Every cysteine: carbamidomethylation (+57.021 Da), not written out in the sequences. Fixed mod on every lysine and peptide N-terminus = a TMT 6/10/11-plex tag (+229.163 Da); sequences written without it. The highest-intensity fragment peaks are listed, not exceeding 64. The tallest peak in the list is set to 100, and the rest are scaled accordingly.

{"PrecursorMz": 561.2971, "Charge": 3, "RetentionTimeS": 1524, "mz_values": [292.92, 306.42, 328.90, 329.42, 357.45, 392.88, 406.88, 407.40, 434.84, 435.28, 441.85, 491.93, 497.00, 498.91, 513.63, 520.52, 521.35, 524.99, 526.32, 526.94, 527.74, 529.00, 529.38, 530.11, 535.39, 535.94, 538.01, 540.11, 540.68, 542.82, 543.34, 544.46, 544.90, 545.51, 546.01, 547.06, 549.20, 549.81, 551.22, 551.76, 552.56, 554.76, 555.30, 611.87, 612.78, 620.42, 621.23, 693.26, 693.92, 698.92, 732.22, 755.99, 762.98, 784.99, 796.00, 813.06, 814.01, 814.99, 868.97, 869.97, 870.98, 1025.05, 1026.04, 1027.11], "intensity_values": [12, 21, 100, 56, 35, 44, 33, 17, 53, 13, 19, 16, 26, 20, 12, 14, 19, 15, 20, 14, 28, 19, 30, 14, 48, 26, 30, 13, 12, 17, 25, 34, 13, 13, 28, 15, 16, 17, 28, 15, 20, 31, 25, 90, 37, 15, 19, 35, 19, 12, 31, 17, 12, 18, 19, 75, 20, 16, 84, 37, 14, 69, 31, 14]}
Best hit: RGVDGVP[+15.9949]GSP[+15.9949]GPP[+15.9949]GR
Assignment confidence: 50%
Runners-up: -
Precursor neutral mass: 1680.869 Da
Peak assignments: 441.85 = y4+, 498.91 = y5+, 611.87 = y6+, 306.42 = y6++, 698.92 = y7+, 755.99 = y8+, 868.97 = y9+, 434.84 = y9++, 1025.05 = y11+, 328.90 = b4++, 357.45 = b5++, 813.06 = b6+, 406.88 = b6++, 491.93 = b8++, 535.39 = b9++, 524.99 = b3-NH3+, 796.00 = b6-NH3+, 620.42 = b11++ or y13++, 612.78 = y6+ isotope, 814.01 = b6+ isotope, 869.97 = y9+ isotope, 1026.04 = y11+ isotope

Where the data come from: Sample from Homo sapiens. Conditions of this sample: material: lens capsule; fraction: 21% acetonitrile elution step. Digested with trypsin. Measured on Orbitrap Fusion (CID). Fragment tolerance: 0.5 m/z.